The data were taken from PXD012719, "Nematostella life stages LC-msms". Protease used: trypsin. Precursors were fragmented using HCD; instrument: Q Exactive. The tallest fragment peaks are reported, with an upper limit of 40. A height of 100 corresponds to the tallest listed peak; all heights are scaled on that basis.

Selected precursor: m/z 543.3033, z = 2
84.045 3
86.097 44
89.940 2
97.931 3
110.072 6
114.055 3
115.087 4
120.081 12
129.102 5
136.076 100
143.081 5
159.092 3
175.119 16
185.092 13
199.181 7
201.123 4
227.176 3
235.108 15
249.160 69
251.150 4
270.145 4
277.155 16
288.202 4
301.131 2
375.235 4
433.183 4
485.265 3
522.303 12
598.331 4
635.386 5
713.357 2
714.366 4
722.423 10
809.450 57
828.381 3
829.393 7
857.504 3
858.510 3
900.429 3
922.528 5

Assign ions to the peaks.
86.097,imm(L/I)
120.081,imm(F)
136.076,imm(Y)
175.119,y1
201.123,int(LS)
235.108,int(FS)
249.160,a2
277.155,b2
288.202,y2
375.235,y3
522.303,y4
635.386,y5
722.423,y6
809.450,y7
922.528,y8

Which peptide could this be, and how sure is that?
  YLSSLFSLR (confident)

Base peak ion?
mz=136.076; ion=imm(Y); description=the immonium ion of tyrosine